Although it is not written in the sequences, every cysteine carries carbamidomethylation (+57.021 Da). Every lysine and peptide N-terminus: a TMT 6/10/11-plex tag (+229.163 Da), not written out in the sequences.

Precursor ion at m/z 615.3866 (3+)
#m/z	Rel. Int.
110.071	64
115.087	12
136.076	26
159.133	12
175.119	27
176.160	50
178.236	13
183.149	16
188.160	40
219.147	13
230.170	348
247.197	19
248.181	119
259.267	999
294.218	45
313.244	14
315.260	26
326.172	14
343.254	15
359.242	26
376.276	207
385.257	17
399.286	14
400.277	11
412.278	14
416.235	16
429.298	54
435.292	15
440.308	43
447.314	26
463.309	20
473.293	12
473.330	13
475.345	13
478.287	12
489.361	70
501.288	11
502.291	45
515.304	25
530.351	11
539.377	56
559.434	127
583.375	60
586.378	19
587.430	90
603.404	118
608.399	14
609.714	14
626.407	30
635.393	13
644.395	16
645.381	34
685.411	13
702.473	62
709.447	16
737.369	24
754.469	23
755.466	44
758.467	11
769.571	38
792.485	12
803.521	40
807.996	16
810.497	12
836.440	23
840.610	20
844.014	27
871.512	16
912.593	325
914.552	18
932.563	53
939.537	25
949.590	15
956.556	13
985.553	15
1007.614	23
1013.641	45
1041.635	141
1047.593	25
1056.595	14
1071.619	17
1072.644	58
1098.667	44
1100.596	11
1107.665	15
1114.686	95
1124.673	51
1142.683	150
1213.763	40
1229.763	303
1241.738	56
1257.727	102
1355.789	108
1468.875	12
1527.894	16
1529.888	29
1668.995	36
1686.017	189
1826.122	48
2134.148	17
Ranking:
#1 KPLDETVNLK: 99%
Mods: only the fixed ones | Formula: C75[13C]12H149N16[15N]3O23 | Theoretical neutral mass: 1843.1387 Da | Precursor mass error: -0.4 ppm | Backbone bonds with an ion: 8 of 9 | Neutral mass: 1843.138 Da | Specificity: one end was not made by the enzyme | Residues the ladder does not order: P2-L3
Ion assignments:
230.170 whole tag
294.218 b1^2
326.172 PLD internal
376.276 y1
399.286 b3^2
489.361 y2
559.434 a1
586.378 y3-NH3
587.430 b1
603.404 y3
609.714 precursor-NH3^3
702.473 y4
769.571 a3
803.521 y5
912.593 b4
914.552 y6-H2O
932.563 y6
1013.641 a5
1041.635 b5
1047.593 y7
1114.686 a6
1124.673 b6-H2O
1142.683 b6
1257.727 y9
1355.789 b8
1468.875 b9

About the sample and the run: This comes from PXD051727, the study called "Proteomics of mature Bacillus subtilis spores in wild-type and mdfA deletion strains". Origin (species): Bacillus subtilis PY79. Conditions of this sample: strain: PY79; material: mature spores; extract: high pH reversed-phase peptide fraction; fraction: 5. Cleavage enzyme: trypsin. Tandem mass spectra were obtained on Orbitrap Fusion.